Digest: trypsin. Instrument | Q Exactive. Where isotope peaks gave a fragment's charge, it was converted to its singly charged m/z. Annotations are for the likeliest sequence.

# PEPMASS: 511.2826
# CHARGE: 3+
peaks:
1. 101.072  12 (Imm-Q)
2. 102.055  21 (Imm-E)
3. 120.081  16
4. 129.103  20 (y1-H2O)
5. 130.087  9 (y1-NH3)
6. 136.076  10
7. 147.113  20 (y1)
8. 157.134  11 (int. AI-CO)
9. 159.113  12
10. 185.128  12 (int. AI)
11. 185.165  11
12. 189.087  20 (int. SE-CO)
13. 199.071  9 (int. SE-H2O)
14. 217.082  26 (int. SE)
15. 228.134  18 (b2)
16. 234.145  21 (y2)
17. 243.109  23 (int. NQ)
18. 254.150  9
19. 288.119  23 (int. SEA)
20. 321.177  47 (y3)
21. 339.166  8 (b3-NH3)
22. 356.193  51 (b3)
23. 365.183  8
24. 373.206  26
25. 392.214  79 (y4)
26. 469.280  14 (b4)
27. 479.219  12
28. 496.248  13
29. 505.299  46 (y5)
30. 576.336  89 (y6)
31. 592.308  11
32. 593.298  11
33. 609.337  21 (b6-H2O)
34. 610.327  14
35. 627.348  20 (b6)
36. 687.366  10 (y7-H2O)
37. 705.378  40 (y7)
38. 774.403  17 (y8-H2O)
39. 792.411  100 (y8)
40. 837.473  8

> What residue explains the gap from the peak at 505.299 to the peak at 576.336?
The separation is 71.037, consistent with alanine (A) at residue mass 71.037.

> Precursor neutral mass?
From (m/z − 1.00728) × 3 we get 1530.826 Da.

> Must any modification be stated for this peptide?
Negative.

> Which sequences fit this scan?
#1 INQIGTISEAIASSK 99%